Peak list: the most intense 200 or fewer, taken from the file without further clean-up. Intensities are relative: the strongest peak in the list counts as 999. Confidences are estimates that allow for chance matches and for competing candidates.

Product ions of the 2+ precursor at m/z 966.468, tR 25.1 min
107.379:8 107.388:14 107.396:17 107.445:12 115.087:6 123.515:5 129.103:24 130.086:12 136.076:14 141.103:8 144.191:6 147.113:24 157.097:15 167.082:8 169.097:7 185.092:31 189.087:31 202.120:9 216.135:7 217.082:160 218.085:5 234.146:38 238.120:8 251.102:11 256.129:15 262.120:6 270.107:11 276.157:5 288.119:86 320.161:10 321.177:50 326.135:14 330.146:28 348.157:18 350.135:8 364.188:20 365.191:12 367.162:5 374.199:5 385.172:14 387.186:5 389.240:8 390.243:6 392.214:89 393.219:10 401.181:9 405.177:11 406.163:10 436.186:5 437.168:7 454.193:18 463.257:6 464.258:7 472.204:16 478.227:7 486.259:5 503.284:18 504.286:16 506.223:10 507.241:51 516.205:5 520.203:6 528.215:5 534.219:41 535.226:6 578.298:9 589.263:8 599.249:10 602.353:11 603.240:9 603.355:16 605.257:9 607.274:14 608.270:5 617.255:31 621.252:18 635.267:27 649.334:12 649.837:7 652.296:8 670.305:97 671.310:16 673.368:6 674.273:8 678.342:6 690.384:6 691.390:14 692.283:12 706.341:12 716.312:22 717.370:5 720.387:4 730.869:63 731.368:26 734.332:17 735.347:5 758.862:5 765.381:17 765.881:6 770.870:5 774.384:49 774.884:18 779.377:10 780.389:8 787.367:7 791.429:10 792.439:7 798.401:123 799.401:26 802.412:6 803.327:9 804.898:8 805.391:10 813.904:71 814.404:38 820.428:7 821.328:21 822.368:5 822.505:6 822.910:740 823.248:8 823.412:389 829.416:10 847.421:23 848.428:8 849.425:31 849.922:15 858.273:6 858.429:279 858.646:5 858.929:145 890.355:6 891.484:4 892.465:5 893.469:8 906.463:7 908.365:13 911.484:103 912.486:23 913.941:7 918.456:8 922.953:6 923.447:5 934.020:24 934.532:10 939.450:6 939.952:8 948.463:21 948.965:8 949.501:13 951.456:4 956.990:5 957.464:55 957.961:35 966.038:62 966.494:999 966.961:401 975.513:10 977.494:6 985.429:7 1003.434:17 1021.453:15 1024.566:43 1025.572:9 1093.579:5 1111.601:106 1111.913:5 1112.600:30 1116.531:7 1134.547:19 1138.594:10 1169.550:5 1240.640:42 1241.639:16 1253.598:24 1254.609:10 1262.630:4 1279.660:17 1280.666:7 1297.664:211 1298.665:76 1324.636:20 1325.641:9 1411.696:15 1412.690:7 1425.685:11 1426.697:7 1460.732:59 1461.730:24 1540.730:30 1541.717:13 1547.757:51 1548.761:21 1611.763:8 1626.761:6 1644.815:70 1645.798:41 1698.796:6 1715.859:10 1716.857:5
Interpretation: SEAPSYGESIIKYDASSK
Est. probability: 99%
PTMs: none; Molecular formula: C84H130N20O32; Share of listed intensity explained: 65%; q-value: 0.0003; Protein: Cobyrinic acid ac-diamide synthase (Celly_0247, F0RH44); Order not shown by the fragments: none
Interpreted peaks:
147.11 → y1
234.15 → y2
321.18 → y3
392.21 → y4
507.24 → y5
670.31 → y6
798.40 → y7
911.48 → y8
1024.57 → y9
1111.60 → y10
1240.64 → y11
1297.66 → y12
649.33 → y12(2+)
1460.73 → y13
730.87 → y13(2+)
1547.76 → y14
774.38 → y14(2+)
1644.82 → y15
822.91 → y15(2+)
1715.86 → y16
858.43 → y16(2+)
922.95 → y17(2+)
217.08 → b2
288.12 → b3
385.17 → b4
472.20 → b5
635.27 → b6
692.28 → b7
821.33 → b8
908.37 → b9
1021.45 → b10
1262.63 → b12
1425.69 → b13
1540.73 → b14
770.87 → b14(2+)
1611.76 → b15
1698.80 → b16
129.10 → y1-H2O
130.09 → y1-NH3
216.14 → y2-H2O
374.20 → y4-H2O
652.30 → y6-H2O
893.47 → y8-H2O
1279.66 → y12-H2O
765.38 → y14-H2O(2+)
813.90 → y15-H2O(2+)
849.43 → y16-H2O(2+)
913.94 → y17-H2O(2+)
270.11 → b3-H2O
367.16 → b4-H2O
454.19 → b5-H2O
617.26 → b6-H2O
674.27 → b7-H2O
803.33 → b8-H2O
890.36 → b9-H2O
1003.43 → b10-H2O
1116.53 → b11-H2O
189.09 → a2
607.27 → a6
957.46 → parent-H2O(2+)
141.10 → int AP-CO
157.10 → int PS-CO
167.08 → int PS-H2O
169.10 → int AP
185.09 → int PS
238.12 → int APS-H2O
251.10 → int SY
256.13 → int APS
330.15 → int PSY-H2O
348.16 → int PSY
350.14 → int YGE
387.19 → int GESI
405.18 → int PSYG
437.17 → int SYGE
478.23 → int KYDA
534.22 → int PSYGE
621.25 → int PSYGES
136.08 → Y immonium
218.09 → b2+i
393.22 → y4+i
535.23 → int PSYGE+i
649.84 → y12(2+)+i
671.31 → y6+i
731.37 → y13(2+)+i
765.88 → y14-H2O(2+)+i
774.88 → y14(2+)+i
799.40 → y7+i
814.40 → y15-H2O(2+)+i
823.41 → y15(2+)+i
849.92 → y16-H2O(2+)+i
858.93 → y16(2+)+i
912.49 → y8+i
923.45 → y17(2+)+i
957.96 → parent-H2O(2+)+i
1025.57 → y9+i
1112.60 → y10+i
1241.64 → y11+i
1280.67 → y12-H2O+i
1298.67 → y12+i
1426.70 → b13+i
1461.73 → y13+i
1548.76 → y14+i
1716.86 → y16+i

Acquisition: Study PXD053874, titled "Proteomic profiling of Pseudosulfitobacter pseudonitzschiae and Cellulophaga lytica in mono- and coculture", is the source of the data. The study's record names Cellulophaga lytica and Pseudosulfitobacter pseudonitzschiae. Conditions of this sample: material: cells from agar colonies; medium: RMAR agar (1.2% agar). The digest was prepared with trypsin. Fragmentation was carried out by HCD, with Orbitrap Exploris 480 as the instrument.